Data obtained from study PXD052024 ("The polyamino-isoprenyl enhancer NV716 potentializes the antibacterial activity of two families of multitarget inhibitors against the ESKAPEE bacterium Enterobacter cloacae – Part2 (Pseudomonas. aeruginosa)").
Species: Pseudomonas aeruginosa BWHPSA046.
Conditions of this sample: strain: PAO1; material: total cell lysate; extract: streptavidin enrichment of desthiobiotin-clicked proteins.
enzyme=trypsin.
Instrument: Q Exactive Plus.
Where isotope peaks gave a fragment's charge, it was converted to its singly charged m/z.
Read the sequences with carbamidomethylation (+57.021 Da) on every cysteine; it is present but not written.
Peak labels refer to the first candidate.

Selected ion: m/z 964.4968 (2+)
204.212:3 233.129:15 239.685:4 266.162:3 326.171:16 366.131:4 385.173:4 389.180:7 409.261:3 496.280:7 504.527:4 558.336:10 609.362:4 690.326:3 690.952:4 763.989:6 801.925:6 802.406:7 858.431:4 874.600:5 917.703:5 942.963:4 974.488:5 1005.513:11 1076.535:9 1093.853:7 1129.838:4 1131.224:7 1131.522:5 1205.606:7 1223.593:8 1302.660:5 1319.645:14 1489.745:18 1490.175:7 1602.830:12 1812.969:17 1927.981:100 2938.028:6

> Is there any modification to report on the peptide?
None to report.

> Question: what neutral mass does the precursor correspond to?
Using (m/z − 1.00728) × 2, the mass is 1926.979 Da.

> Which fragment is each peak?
{"558.336": "y5", "858.431": "y8 +NAD", "1005.513": "y9 +F", "1076.535": "y10 +A", "1205.606": "y11 +E", "1319.645": "y12 +N", "1489.745": "y14 +GL", "1602.830": "y15 +L", "801.925": "y15 2+", "1812.969": "y17 +PI", "326.171": "b3 +DPI", "496.280": "b5 +LG", "609.362": "b6 +L"}

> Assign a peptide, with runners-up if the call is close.
DPILGLNEAFNADTRPGK
How sure: 99%

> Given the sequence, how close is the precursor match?
The deviation from the calculated m/z of 964.4972 is -0.5 ppm.

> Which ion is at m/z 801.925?
The signal at m/z 801.925 corresponds to y15 2+, namely the last 15 residues (LGLNEAFNADTRPGK), charge 2+.